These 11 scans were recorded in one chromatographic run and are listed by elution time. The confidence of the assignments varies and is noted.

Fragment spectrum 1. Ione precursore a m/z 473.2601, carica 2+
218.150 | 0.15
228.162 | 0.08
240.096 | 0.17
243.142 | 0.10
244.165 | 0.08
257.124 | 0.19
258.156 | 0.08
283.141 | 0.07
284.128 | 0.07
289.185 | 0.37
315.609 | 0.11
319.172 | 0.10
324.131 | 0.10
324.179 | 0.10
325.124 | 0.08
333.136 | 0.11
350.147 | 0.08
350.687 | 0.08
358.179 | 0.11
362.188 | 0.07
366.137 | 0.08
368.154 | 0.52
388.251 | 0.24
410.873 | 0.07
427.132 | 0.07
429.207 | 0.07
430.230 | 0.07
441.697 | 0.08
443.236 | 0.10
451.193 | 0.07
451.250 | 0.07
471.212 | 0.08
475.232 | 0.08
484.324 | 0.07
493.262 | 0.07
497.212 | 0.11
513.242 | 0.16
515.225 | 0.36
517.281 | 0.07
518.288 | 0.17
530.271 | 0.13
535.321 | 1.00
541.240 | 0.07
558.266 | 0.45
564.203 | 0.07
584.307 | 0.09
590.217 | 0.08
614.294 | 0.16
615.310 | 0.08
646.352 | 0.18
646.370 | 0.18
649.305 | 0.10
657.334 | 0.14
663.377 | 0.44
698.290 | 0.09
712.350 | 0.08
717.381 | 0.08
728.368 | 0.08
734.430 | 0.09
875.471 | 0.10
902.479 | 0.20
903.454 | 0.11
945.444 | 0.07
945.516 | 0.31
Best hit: QADRSVAAK
P(correct): 0.80
Measured neutral mass: 944.506 Da
Peak assignments: y2 218.150 | y3 289.185 | y4 388.251 | a5 530.271 | b5-NH3 541.240 | b5 558.266 | b6 657.334 | b7 728.368 | p 945.516

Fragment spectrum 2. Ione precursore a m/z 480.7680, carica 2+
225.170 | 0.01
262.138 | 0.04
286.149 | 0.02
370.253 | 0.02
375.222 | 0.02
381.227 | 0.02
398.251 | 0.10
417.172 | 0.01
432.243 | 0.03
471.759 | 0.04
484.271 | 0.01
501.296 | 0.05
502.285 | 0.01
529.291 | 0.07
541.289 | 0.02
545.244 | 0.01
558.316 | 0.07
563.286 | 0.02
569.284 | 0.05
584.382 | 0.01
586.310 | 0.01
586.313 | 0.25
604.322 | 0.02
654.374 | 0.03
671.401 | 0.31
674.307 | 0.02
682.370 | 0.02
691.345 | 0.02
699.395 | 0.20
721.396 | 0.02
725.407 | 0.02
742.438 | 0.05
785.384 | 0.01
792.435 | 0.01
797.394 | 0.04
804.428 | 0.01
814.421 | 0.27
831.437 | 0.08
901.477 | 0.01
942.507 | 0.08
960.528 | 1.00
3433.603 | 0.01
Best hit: RLQMGLDK
P(correct): 0.99
Formula: C40H73N13O12S
Theoretical neutral mass: 959.5222 Da
Bonds covered: 7 of 7
From protein: Enolase (eno, B8GW68)
Residues: 321-328
Protein's organism: Caulobacter vibrioides
Measured neutral mass: 959.521 Da
Peak assignments: y2 262.138 | a3 370.253 | y3 375.222 | b3-NH3 381.227 | b3 398.251 | y4 432.243 | p-H2O++ 471.759 | a4 501.296 | b4 529.291 | a5 558.316 | y5 563.286 | b5-NH3 569.284 | b5 586.313 | a6 671.401 | b6-NH3 682.370 | y6 691.345 | b6 699.395 | b7-NH3 797.394 | y7 804.428 | b7 814.421 | p 960.528

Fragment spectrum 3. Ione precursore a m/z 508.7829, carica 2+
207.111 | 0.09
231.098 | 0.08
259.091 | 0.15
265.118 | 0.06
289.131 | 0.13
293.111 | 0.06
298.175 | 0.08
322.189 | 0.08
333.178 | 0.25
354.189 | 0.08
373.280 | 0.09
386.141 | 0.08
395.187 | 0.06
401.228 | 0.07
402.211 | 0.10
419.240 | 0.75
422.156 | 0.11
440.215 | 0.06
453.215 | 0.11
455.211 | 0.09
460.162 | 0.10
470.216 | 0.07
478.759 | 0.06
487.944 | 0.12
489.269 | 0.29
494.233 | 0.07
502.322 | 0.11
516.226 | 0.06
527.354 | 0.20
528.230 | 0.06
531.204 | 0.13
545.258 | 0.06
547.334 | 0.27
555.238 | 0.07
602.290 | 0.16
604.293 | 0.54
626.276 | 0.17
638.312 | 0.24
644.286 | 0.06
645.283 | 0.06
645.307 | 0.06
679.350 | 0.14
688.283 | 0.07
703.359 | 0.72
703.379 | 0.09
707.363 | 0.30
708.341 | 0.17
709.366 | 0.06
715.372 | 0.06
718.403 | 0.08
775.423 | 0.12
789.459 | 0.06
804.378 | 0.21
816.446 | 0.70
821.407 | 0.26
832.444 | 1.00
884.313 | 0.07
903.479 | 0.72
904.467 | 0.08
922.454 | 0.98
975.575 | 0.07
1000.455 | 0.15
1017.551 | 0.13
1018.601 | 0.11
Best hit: IAGGTDEILK
P(correct): 0.99
Formula: C44H77N11O16
Theoretical neutral mass: 1015.5550 Da
Bonds covered: 6 of 9
From protein: Acyl-CoA dehydrogenase (CCNA_02563, A0A0H3C9E8)
Residues: 369-378
Protein's organism: Caulobacter vibrioides
Measured neutral mass: 1015.551 Da
Peak assignments: y3 373.280 | y4 502.322 | b7-H2O 626.276 | b7 644.286 | y6 718.403 | y7 775.423 | y8 832.444 | y9 903.479

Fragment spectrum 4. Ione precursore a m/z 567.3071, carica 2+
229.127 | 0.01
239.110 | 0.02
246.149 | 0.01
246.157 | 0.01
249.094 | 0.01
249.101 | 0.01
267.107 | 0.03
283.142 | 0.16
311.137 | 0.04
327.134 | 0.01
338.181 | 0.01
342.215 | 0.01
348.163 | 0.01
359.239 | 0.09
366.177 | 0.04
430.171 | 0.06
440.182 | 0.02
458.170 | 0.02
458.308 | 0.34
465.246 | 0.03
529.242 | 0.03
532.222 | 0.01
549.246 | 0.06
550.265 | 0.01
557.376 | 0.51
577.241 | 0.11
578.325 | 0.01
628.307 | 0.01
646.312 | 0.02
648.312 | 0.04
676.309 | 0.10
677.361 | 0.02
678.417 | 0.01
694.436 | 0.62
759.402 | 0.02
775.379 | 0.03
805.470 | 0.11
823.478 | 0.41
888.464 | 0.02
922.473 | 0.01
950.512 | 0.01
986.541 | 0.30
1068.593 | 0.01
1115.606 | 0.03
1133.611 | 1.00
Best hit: AGAQGAGYVALR
P(correct): 0.60
Measured neutral mass: 1132.600 Da
Peak assignments: b4-NH3 311.137 | y3-NH3 342.215 | y3 359.239 | y4 458.308 | a8 648.312 | b8 676.309 | b9 775.379 | p 1133.611

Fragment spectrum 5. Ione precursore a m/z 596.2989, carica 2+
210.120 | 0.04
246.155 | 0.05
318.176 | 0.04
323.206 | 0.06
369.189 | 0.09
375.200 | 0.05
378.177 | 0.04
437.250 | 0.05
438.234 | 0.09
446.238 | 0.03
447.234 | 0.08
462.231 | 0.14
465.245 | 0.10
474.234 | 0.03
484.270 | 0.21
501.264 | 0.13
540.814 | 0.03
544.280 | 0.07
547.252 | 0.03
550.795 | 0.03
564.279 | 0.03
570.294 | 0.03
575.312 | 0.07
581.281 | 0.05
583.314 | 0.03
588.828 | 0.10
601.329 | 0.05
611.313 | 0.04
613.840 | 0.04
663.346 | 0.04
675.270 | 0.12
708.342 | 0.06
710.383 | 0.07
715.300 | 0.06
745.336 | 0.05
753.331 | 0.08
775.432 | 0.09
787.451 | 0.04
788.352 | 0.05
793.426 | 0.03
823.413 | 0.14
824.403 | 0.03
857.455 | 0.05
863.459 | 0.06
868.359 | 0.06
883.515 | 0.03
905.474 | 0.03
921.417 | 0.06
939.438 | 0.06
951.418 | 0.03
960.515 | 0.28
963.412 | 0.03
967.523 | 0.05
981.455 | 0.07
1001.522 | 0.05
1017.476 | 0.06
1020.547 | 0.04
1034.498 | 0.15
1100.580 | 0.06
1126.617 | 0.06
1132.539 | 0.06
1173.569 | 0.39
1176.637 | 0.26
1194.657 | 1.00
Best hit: RPDLEVFC(+57.02)R
P(correct): 0.90
Formula: C51H82N16O15S
Theoretical neutral mass: 1190.5866 Da
Bonds covered: 5 of 8
From protein: Multifunctional fusion protein (ribA, A0A0H3C6U2)
Residues: 173-181
Protein's organism: Caulobacter vibrioides
Measured neutral mass: 1190.583 Da
Peak assignments: b3 369.189 | b4-NH3 465.245 | y4 581.281 | b5 611.313 | b6 710.383 | y6 823.413 | b7 857.455 | y7-NH3 921.417 | b8 1017.476

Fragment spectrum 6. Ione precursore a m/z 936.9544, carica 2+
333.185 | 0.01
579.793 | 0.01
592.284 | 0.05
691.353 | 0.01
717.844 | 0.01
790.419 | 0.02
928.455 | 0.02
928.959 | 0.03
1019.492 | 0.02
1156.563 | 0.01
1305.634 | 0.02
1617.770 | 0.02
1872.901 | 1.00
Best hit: AAIEGGAFHNDVVC(+57.02)VGTR
P(correct): 0.90
Formula: C79H125N25O26S
Theoretical neutral mass: 1871.8948 Da
Bonds covered: 6 of 17
From protein: N-succinylarginine dihydrolase 2 (astB2, Q9A7W1)
Residues: 238-255
Protein's organism: Caulobacter vibrioides
Measured neutral mass: 1871.894 Da
Peak assignments: y3 333.185 | y5 592.284 | y6 691.353 | y7 790.419 | y9 1019.492 | y10 1156.563 | p 1872.901

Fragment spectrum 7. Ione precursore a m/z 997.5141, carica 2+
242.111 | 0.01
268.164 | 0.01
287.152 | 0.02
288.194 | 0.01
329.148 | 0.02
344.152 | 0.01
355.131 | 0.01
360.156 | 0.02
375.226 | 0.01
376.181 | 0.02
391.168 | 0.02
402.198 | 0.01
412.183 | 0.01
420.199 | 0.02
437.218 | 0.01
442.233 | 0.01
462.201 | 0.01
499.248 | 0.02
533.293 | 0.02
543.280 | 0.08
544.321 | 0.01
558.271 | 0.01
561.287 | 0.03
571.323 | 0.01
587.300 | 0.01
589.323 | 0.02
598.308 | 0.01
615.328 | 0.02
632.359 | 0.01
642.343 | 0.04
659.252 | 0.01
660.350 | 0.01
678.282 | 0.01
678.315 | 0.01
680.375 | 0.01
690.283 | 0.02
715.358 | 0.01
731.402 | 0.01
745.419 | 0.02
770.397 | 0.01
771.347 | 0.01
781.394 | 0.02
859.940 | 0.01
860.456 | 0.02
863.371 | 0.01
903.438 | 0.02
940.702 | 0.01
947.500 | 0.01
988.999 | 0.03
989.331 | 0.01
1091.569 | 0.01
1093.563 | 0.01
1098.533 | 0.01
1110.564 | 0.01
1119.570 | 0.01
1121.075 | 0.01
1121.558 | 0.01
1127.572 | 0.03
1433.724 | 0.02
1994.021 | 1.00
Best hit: TSSATLVAGDAGAFRVDEVK
P(correct): 0.90
Formula: C85H140N24O31
Theoretical neutral mass: 1993.0116 Da
Bonds covered: 8 of 19
From protein: Isoleucine--tRNA ligase (ileS, Q9AAA5)
Residues: 901-920
Protein's organism: Caulobacter vibrioides
Measured neutral mass: 1993.014 Da
Peak assignments: b4-H2O 329.148 | y3 375.226 | a6 533.293 | b6-H2O 543.280 | b6 561.287 | y5 589.323 | a7 632.359 | b7-H2O 642.343 | b7 660.350 | b8 731.402 | y6 745.419 | b9-H2O 770.397 | y17++ 859.940 | b10 903.438 | p-NH3++ 988.999 | y10 1091.569 | y14 1433.724 | p 1994.021

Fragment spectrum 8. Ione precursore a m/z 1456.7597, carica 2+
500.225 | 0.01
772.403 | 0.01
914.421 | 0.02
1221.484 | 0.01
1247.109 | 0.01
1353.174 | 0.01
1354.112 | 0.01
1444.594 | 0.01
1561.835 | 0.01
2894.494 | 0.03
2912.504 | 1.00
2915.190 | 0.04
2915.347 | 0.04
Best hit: EELIWQDPIPAVDHPLADDKDIAALK
P(correct): 0.60
Measured neutral mass: 2911.505 Da
Peak assignments: b7 914.421 | b22-H2O++ 1247.109 | p 2912.504

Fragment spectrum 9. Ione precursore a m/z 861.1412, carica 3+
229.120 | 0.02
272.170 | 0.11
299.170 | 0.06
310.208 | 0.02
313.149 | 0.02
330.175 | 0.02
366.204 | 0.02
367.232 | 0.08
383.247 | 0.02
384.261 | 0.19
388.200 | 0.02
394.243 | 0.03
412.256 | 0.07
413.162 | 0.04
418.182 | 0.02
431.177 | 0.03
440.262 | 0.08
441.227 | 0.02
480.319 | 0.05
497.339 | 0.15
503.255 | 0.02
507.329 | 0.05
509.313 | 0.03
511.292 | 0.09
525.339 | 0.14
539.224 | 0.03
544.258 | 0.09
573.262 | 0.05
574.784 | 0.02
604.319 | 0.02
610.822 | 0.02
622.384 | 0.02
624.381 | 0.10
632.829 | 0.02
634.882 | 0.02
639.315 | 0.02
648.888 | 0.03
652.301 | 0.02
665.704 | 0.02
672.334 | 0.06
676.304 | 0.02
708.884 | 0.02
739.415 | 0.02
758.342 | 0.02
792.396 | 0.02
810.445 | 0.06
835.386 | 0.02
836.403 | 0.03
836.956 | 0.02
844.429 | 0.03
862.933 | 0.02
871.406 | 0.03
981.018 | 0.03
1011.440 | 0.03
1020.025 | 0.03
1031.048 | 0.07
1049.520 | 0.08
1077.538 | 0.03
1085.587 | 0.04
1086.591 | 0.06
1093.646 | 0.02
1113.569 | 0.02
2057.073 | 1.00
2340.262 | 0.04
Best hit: AGLGLLPAGSGEAHLSGLAVADLAPAPR
P(correct): 0.90
Formula: C114H189N33O35
Theoretical neutral mass: 2580.4024 Da
Bonds covered: 13 of 27
From protein: FepC-type transporter protein (CCNA_01251, A0A0H3C7H8)
Residues: 49-76
Protein's organism: Caulobacter vibrioides
Measured neutral mass: 2580.402 Da
Peak assignments: int. DL 229.120 | y2 272.170 | b4 299.170 | int. PAGS 313.149 | a5 384.261 | b5-H2O 394.243 | b5 412.256 | y4 440.262 | b6-H2O 507.329 | y5 511.292 | b6 525.339 | b7 622.384 | y6 624.381 | y7 739.415 | y8 810.445 | b19++ 836.956 | y22-H2O++ 1020.025 | y23++ 1085.587 | y11 1093.646 | y22 2057.073 | y25 2340.262

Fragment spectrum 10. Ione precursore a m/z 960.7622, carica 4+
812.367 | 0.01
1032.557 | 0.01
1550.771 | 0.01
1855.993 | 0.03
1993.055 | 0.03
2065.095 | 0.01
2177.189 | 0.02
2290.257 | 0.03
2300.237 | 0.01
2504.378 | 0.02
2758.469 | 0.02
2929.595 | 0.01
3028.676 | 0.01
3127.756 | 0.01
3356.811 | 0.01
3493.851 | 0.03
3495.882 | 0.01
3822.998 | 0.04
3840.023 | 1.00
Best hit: AGAFHNDVVAVANANVLLAHPQAFATRPDLLAELSAR
P(correct): 0.90
Formula: C171H271N51O50
Theoretical neutral mass: 3839.0231 Da
Bonds covered: 10 of 36
From protein: N-succinylarginine dihydrolase 1 (astB1, Q9AAL4)
Residues: 236-272
Protein's organism: Caulobacter vibrioides
Measured neutral mass: 3839.020 Da
Peak assignments: b8 812.367 | y19++ 1032.557 | b16 1550.771 | y17 1855.993 | y18 1993.055 | b21-NH3 2065.095 | y20 2177.189 | y21 2290.257 | y28 2929.595 | y29 3028.676 | y30 3127.756 | y32 3356.811 | y33 3493.851 | p 3840.023

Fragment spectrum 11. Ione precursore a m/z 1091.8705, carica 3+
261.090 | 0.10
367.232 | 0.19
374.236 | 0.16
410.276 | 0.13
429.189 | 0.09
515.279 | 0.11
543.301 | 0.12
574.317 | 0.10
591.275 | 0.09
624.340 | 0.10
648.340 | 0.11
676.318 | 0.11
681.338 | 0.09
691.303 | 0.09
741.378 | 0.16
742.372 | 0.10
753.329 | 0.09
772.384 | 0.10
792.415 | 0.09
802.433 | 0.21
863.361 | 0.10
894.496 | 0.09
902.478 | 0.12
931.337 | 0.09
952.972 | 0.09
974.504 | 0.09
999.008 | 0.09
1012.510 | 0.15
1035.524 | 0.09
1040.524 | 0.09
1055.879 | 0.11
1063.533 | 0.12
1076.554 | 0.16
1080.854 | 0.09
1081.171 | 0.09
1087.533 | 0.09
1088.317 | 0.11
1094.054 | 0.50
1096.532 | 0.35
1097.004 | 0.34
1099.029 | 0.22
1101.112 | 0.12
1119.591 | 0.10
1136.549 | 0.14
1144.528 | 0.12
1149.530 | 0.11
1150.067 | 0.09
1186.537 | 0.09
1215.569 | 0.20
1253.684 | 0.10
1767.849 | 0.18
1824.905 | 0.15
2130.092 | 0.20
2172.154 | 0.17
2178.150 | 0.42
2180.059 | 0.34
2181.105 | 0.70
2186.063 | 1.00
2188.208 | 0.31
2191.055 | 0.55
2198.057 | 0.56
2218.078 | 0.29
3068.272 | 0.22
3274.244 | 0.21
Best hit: AAALEMSQGGDIAPGLVADGSWLSSSDLAEAGVK
P(correct): 0.90
Formula: C140H225N37O51S
Theoretical neutral mass: 3272.5871 Da
Bonds covered: 9 of 33
From protein: TonB dependent receptor (CCNA_02743, A0A0H3C9W4)
Residues: 555-588
Protein's organism: Caulobacter vibrioides
Measured neutral mass: 3272.590 Da
Peak assignments: y4 374.236 | y6 574.317 | y8 802.433 | y19++ 952.972 | y11 1063.533 | b12 1144.528 | b13 1215.569 | b19 1767.849 | b20 1824.905 | y22 2130.092

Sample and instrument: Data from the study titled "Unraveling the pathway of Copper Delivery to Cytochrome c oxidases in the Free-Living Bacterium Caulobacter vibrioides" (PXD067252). Material from Caulobacter vibrioides NA1000 was analysed. Sample details: strain: NA1000; material: whole cells. Digestion of the proteins employed trypsin. The measurements were made on timsTOF Pro.